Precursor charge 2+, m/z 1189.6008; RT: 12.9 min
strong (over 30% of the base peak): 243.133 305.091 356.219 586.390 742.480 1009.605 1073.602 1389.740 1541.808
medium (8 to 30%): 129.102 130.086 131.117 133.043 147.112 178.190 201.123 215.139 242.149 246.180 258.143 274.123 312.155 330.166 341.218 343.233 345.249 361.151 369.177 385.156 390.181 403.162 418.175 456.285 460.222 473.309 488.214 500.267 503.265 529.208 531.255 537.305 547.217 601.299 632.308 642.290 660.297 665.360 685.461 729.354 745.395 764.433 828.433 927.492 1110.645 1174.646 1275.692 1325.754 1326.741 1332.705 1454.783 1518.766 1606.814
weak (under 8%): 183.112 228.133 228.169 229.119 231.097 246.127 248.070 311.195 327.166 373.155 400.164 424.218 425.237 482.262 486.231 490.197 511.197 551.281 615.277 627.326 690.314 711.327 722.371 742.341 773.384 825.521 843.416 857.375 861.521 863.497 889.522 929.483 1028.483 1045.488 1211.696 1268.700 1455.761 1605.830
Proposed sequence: IELC(+57.02)SGLSEGGTTPSM(+15.99)GVLQVVK, probability 99%
Elemental formula: C100H172N26O36S2
Observed mass: 2377.187 Da
Marked peaks: y10 at 1073.602, y10-64 at 1009.605, b2 at 243.133, y5 at 586.390, y16-64 at 1541.808, b3 at 356.219, y14 at 1389.740, internal C(+57.02)SG at 305.091, y7 at 742.480, internal LC(+57.02)SG at 418.175, b6 at 660.297, a2 at 215.139, internal PSM(+15.99)GV at 488.214, y2 at 246.180, y3 at 345.249, y11 at 1174.646, y4 at 473.309, y1 at 147.112, y11-64 at 1110.645, a6 at 632.308, internal PSM(+15.99)GVL at 601.299, immonium C(cam) at 133.043, internal ELC(+57.02) at 403.162, internal SGL at 258.143, b6-18 at 642.290, y1-18 at 129.102, internal VLQ at 341.218, y4-17 at 456.285, internal ELC(+57.02)-18 at 385.156, y15 at 1518.766, y12 at 1275.692, internal LC(+57.02)S at 361.151, y6 at 685.461, internal LSE at 330.166, a7 at 745.395, internal LSE-18 at 312.155, y15-64 at 1454.783, y13 at 1332.705, y1-17 at 130.086, b7 at 773.384, internal ELC(+57.02)S at 490.197, y12-64 at 1211.696, b10-18 at 1028.483, y16 at 1605.830, y8-64 at 825.521, y8 at 889.522, y2-18 at 228.169

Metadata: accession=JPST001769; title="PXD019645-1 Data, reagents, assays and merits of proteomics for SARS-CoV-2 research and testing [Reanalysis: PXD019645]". The digestion used trypsin. Data acquired on Orbitrap Fusion Lumos.